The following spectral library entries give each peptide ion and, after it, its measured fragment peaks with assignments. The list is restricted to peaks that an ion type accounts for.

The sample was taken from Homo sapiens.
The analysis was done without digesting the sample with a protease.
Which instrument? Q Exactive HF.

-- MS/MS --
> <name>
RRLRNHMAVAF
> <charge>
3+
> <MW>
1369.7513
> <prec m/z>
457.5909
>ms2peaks
m/z 104.054, rel 1.1, annotation M immonium
m/z 120.081, rel 24.0, annotation F immonium
m/z 143.118, rel 1.3, annotation int. AV-CO
m/z 166.087, rel 30.5, annotation y_1
m/z 171.113, rel 1.0, annotation int. AV
m/z 237.124, rel 8.9, annotation y_2
m/z 408.739, rel 2.1, annotation b_6-NH3(2+)
m/z 417.254, rel 1.6, annotation b_6(2+)
m/z 474.261, rel 1.4, annotation b_7-NH3(2+)
m/z 482.773, rel 5.9, annotation b_7(2+)
m/z 559.312, rel 9.8, annotation b_9-NH3(2+)
m/z 594.830, rel 2.0, annotation b_10-NH3(2+)
m/z 936.543, rel 7.9, annotation a_7
m/z 964.539, rel 16.2, annotation b_7
m/z 1007.575, rel 19.2, annotation a_8
m/z 1018.544, rel 15.4, annotation b_8-NH3
m/z 1035.573, rel 100.0, annotation b_8
m/z 1106.650, rel 48.6, annotation a_9
m/z 1134.643, rel 63.3, annotation b_9
m/z 1177.686, rel 22.6, annotation a_10
m/z 1205.681, rel 33.9, annotation b_10
m/z 1370.759, rel 18.8, annotation p
Posterior probability: 0.99

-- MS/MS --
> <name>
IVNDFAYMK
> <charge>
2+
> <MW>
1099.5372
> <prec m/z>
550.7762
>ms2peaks
m/z 86.097, rel 100.0, annotation L/I immonium
m/z 104.053, rel 10.2, annotation M immonium
m/z 120.081, rel 4.4, annotation F immonium
m/z 147.113, rel 5.6, annotation y_1
m/z 185.165, rel 60.3, annotation a_2
m/z 213.161, rel 9.1, annotation b_2
m/z 377.146, rel 6.4, annotation int. NDF
m/z 441.220, rel 16.5, annotation y_3
m/z 448.184, rel 9.2, annotation int. NDFA
m/z 512.254, rel 7.3, annotation y_4
m/z 888.391, rel 48.4, annotation y_7
m/z 987.458, rel 12.4, annotation y_8
Posterior probability: 0.99

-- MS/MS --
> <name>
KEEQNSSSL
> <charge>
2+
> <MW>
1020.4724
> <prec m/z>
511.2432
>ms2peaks
m/z 84.081, rel 31.3, annotation K-NH3 immonium
m/z 86.097, rel 97.2, annotation L/I immonium
m/z 87.056, rel 13.8, annotation N immonium
m/z 102.055, rel 4.4, annotation E immonium
m/z 132.102, rel 96.3, annotation y_1
m/z 157.061, rel 8.2, annotation int. SS-H2O
m/z 175.071, rel 15.9, annotation int. SS
m/z 184.073, rel 6.9, annotation int. NS-H2O
m/z 201.124, rel 9.9, annotation y_2-H2O
m/z 202.082, rel 6.7, annotation int. NS
m/z 219.134, rel 100.0, annotation y_2
m/z 240.134, rel 17.2, annotation b_2-H2O
m/z 249.124, rel 57.2, annotation b_4-H2O(2+)
m/z 315.148, rel 15.6, annotation b_5(2+)
m/z 349.659, rel 10.6, annotation b_6-H2O(2+)
m/z 358.666, rel 17.1, annotation b_6(2+)
m/z 515.246, rel 12.7, annotation b_4
m/z 612.259, rel 10.0, annotation b_5-NH3
m/z 629.288, rel 29.8, annotation b_5
m/z 698.307, rel 9.0, annotation b_6-H2O
m/z 716.321, rel 8.0, annotation b_6
m/z 785.344, rel 30.3, annotation b_7-H2O
m/z 786.326, rel 11.9, annotation b_7-NH3
m/z 872.376, rel 9.1, annotation b_8-H2O
m/z 890.387, rel 28.5, annotation b_8
Posterior probability: 0.99

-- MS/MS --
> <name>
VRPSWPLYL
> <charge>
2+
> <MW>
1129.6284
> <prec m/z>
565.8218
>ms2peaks
m/z 86.097, rel 18.8, annotation L/I immonium
m/z 132.102, rel 10.5, annotation y_1
m/z 136.076, rel 77.1, annotation Y immonium
m/z 159.092, rel 2.5, annotation W immonium
m/z 183.150, rel 5.9, annotation int. PL-CO
m/z 211.144, rel 6.3, annotation int. PL
m/z 239.151, rel 8.7, annotation b_2-NH3
m/z 256.177, rel 3.1, annotation b_2
m/z 295.166, rel 31.5, annotation y_2
m/z 440.262, rel 2.1, annotation b_4
m/z 505.304, rel 7.3, annotation y_4
m/z 598.347, rel 12.7, annotation a_5
m/z 626.343, rel 45.2, annotation b_5
m/z 695.398, rel 18.7, annotation a_6
m/z 723.395, rel 22.2, annotation b_6
m/z 808.487, rel 51.0, annotation a_7
m/z 836.479, rel 100.0, annotation b_7
m/z 971.544, rel 12.2, annotation a_8
m/z 999.544, rel 4.1, annotation b_8
Posterior probability: 0.99

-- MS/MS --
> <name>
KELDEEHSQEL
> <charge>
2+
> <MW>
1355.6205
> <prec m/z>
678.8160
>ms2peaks
m/z 110.072, rel 9.0, annotation H immonium
m/z 132.102, rel 8.4, annotation y_1
m/z 216.098, rel 12.7, annotation int. SQ
m/z 240.134, rel 20.3, annotation b_2-H2O
m/z 241.118, rel 6.3, annotation b_2-NH3
m/z 243.134, rel 15.6, annotation y_2-H2O
m/z 258.145, rel 10.8, annotation b_2
m/z 345.140, rel 3.9, annotation int. SQE
m/z 371.192, rel 7.6, annotation y_3-H2O
m/z 371.228, rel 7.5, annotation b_3
m/z 441.203, rel 3.8, annotation b_7(2+)
m/z 596.267, rel 3.7, annotation y_5-NH3
m/z 604.759, rel 12.8, annotation b_10-NH3(2+)
m/z 615.296, rel 3.1, annotation b_5
m/z 670.305, rel 9.2, annotation p-NH3(2+)
m/z 742.333, rel 3.8, annotation y_6
m/z 744.339, rel 14.0, annotation b_6
m/z 853.404, rel 4.7, annotation a_7
m/z 871.372, rel 3.7, annotation y_7
m/z 881.399, rel 22.5, annotation b_7
m/z 968.432, rel 7.3, annotation b_8
m/z 986.405, rel 14.5, annotation y_8
m/z 1068.496, rel 17.6, annotation a_9
m/z 1078.479, rel 35.4, annotation b_9-H2O
m/z 1081.479, rel 8.0, annotation y_9-H2O
m/z 1096.482, rel 50.9, annotation b_9
m/z 1099.488, rel 40.6, annotation y_9
m/z 1210.515, rel 9.7, annotation y_10-H2O
m/z 1225.524, rel 73.4, annotation b_10
m/z 1228.533, rel 19.6, annotation y_10
m/z 1356.625, rel 100.0, annotation p
Posterior probability: 0.99